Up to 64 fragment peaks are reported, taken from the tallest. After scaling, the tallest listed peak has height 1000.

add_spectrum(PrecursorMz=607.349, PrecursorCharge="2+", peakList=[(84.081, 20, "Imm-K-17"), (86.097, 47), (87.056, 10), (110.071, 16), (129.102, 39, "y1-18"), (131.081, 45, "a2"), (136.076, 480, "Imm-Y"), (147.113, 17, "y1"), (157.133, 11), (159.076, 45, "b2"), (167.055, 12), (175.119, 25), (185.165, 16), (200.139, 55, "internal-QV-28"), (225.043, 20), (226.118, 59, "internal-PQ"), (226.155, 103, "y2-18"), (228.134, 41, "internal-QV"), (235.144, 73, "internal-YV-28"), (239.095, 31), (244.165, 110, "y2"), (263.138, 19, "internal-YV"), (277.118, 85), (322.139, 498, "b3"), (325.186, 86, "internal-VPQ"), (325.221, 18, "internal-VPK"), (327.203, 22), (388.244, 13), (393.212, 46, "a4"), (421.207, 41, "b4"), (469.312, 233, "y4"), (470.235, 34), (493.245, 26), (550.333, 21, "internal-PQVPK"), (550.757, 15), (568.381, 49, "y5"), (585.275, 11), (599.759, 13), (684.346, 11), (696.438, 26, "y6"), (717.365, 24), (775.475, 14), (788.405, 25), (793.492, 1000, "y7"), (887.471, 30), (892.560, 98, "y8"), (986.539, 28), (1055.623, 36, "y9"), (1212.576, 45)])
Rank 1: SAYVPQVPKPK (confidence 99%)
PTMs: none; Elemental formula: C57H92N14O15; Calculated mass: 1212.6867 Da; Intensity explained: 85%; Bond coverage: 8 of 10; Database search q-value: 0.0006; Organism: Nitrososphaera viennensis

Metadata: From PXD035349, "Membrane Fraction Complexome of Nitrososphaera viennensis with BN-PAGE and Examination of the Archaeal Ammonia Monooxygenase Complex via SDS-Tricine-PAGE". The specimen is from Nitrososphaera viennensis EN76. Experimental condition: strain: EN76; material: membrane fraction; medium: freshwater medium with ammonium chloride and pyruvate; setting: continuous bioreactor culture; extract: n-dodecyl-beta-D-maltoside solubilised membrane proteins, gel bands. Proteolysis: trypsin. MS instrument: Q Exactive HF. Where isotope peaks gave a fragment's charge, it was converted to its singly charged m/z.